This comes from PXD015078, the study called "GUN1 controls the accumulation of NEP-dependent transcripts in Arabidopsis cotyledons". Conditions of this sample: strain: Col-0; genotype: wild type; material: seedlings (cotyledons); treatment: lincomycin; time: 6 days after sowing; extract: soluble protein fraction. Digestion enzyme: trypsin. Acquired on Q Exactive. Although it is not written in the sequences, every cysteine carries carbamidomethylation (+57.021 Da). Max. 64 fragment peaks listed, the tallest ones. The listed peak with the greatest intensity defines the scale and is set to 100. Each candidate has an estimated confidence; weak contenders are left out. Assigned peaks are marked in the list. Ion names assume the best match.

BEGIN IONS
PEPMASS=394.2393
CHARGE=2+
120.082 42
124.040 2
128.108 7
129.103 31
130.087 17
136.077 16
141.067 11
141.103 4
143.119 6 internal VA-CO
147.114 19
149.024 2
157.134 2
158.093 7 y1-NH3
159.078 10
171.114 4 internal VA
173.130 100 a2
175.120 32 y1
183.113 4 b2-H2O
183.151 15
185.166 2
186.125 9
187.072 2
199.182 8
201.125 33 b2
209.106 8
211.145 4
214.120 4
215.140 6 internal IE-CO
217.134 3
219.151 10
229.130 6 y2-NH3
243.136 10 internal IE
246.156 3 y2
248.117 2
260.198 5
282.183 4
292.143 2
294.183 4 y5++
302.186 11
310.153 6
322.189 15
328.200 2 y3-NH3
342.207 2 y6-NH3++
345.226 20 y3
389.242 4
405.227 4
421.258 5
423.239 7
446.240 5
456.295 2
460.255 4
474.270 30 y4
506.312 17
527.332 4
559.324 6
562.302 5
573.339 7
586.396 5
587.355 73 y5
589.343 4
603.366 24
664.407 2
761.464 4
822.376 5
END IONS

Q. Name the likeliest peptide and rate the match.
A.
1) SIIEVAR [strong, 95%]

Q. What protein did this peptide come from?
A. Branched-chain-amino-acid aminotransferase 5, chloroplastic (BCAT5, Q9FYA6), residues 328 to 334 (shared; other genes: 3).

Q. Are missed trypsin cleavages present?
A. No, none.